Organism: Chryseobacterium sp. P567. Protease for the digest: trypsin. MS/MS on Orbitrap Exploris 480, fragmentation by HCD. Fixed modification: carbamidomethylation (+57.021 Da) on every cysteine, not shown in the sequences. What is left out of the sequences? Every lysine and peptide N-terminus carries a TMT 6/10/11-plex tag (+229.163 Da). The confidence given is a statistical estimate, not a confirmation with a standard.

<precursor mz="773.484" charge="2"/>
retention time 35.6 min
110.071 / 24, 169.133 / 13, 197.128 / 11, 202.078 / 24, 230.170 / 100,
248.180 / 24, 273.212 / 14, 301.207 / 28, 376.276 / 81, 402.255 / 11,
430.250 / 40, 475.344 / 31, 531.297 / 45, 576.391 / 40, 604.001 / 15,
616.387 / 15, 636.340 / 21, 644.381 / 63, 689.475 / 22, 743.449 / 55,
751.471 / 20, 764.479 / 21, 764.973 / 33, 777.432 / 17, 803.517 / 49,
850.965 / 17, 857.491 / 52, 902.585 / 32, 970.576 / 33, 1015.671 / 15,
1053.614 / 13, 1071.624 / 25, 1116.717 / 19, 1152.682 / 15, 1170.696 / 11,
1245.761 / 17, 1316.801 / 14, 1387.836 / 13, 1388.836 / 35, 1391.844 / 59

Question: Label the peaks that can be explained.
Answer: 230.170 [whole tag], 273.212 [a1], 301.207 [b1], 376.276 [y1], 402.255 [a2], 430.250 [b2], 475.344 [y2], 531.297 [b3], 576.391 [y3], 616.387 [a4], 644.381 [b4], 689.475 [y4], 743.449 [b5], 764.479 [precursor-H2O++], 764.973 [precursor-NH3++], 803.517 [y5], 857.491 [b6], 902.585 [y6], 970.576 [b7], 1015.671 [y7], 1053.614 [b8-H2O], 1071.624 [b8], 1116.717 [y8], 1152.682 [b9-H2O], 1170.696 [b9], 1245.761 [y9]

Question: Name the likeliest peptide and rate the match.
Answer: AETLVNLTVK, very strong

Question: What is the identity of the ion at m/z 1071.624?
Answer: The signal at m/z 1071.624 is annotated b8: the first 8 residues (AETLVNLT), charge 1+.

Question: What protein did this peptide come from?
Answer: Large ribosomal subunit protein bL12 (rplL, A0A1Z3W4W9, Chryseobacterium indologenes), residues 8 to 17 (shared; other genes: 1).